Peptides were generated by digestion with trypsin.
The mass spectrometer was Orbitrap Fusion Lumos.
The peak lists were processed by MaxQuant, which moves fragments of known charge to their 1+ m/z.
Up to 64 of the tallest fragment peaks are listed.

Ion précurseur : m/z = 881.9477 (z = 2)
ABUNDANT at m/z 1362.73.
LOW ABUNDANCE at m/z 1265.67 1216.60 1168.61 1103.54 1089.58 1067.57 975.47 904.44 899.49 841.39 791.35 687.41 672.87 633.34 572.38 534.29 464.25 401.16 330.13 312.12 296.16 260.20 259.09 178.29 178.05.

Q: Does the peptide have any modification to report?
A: Modifications to report: none.

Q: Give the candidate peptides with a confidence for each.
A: EEAAPPTPAPDDLAQLK
Certainty: very strong

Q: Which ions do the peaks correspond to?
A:
- y13, 1362.73
- y10, 1067.57
- y12, 1265.67
- b3-H2O, 312.12
- b3, 330.13
- y8, 899.49
- PPT internal, 296.16
- y13-H2O++, 672.87
- PPTPA internal, 464.25
- b4, 401.16
- y5, 572.38
- y11, 1168.61
- y10++, 534.29
- y2, 260.20
- y6, 687.41
- y12++, 633.34
- b2, 259.09

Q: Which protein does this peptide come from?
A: Protein LYRIC (Mtdh, Q80WJ7), residues 90 to 106.

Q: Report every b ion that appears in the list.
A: b2, b3 and b4.

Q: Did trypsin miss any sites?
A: The peptide contains none.